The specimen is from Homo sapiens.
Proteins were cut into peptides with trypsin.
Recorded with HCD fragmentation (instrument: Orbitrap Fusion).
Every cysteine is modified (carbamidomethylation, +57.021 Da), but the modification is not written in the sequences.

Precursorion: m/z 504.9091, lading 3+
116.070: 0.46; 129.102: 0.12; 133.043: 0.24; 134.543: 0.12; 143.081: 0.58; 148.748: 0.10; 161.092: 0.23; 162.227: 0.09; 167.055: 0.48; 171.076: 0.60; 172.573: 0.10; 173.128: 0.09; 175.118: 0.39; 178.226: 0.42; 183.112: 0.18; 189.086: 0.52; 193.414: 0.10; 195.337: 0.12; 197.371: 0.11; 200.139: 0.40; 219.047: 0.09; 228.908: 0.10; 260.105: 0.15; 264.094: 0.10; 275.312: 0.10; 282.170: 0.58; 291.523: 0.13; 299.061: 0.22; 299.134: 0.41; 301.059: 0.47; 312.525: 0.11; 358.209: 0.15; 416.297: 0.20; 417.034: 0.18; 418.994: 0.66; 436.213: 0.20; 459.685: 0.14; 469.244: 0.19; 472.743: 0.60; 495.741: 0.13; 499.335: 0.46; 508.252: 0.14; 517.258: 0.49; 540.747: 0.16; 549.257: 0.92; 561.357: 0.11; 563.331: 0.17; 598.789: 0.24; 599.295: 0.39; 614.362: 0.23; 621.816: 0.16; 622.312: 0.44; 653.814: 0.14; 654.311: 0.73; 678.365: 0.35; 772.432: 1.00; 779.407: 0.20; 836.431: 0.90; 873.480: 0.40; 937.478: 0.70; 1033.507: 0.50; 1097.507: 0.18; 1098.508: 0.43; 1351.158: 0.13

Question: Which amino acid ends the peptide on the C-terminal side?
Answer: R = arginine.

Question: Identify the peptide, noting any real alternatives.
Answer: STQVCTGTDM[Oxidation]KLR
Confidence: secure, 99%

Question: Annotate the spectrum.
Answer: 772.432 y7-CH4SO, 549.257 y9(2+), 836.431 y7, 654.311 y11-NH3(2+), 937.478 y8, 171.076 b2-H2O, 282.170 y4(2+), 189.086 b2, 1033.507 y9-CH4SO, 517.258 y9-CH4SO(2+), 499.335 y4-CH4SO, 299.134 b3-H2O, 873.480 y8-CH4SO, 200.139 y3-NH3(2+), 175.118 y1, 678.365 y5, 598.789 y10(2+), 133.043 immonium C(cam), 161.092 a2, 614.362 y5-CH4SO, 779.407 y6, 416.297 y3, 469.244 y8(2+), 1097.507 y9, 563.331 y4, 540.747 y9-NH3(2+), 260.105 internal-VC, 653.814 y11-H2O(2+)

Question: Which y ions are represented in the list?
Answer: y1, y3, y4, y5, y6, y7, y8, y9 and y10.

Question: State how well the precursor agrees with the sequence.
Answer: A theoretical m/z of 504.9097 puts the error at -1.2 ppm.

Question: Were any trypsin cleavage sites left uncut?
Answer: 1 (after K11).